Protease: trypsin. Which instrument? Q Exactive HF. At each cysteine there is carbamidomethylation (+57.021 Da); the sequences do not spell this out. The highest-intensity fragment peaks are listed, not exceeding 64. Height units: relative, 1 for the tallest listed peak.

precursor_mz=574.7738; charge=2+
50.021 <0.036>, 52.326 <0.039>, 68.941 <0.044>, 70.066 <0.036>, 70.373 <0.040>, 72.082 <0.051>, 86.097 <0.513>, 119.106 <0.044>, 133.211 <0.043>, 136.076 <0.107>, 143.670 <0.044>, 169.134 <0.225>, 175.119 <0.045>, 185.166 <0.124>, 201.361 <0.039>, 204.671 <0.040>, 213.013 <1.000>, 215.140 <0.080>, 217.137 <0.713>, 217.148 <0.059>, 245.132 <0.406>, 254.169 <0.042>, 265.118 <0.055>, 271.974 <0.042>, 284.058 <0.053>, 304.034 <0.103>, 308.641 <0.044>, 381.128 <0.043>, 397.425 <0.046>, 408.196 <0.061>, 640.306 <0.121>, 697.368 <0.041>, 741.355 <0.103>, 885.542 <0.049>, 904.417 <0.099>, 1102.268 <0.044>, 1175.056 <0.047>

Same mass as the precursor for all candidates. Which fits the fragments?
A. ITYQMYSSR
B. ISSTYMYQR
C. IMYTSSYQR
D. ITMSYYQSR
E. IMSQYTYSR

Answer: C

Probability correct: 99%
Peak annotations: 86.097 imm. L/I, 136.076 imm. Y, 175.119 y1, 217.137 a2, 245.132 b2, 265.118 int(YT), 408.196 b3, 640.306 y5, 741.355 y6, 904.417 y7